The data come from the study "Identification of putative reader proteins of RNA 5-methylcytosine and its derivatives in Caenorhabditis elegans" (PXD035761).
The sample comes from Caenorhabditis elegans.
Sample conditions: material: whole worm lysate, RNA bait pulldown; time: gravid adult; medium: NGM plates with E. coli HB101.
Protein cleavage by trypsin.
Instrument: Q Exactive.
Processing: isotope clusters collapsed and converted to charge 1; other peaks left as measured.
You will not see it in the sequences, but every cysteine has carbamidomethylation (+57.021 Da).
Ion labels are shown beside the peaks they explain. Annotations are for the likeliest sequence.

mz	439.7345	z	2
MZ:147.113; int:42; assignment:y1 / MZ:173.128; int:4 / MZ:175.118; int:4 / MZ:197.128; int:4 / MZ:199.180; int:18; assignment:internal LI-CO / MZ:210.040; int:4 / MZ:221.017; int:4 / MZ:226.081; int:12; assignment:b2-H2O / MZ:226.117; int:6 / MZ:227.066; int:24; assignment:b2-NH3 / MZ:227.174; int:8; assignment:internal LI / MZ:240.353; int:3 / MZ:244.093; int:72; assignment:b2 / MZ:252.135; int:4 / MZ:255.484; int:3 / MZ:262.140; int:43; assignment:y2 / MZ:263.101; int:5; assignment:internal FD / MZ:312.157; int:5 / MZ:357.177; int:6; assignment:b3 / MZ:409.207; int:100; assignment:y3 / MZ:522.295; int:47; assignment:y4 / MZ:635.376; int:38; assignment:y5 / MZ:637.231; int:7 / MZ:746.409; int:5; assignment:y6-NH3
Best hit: DQLIFDK, high, 99%
Precursor error: -0.1 ppm | Bond coverage: 5 of 6 | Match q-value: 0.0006 | Protein: Protein FAM76A (CELE_K04F10.7, O44772) | Position in protein: 239-245 | Order not fixed by the main ion series: D1-Q2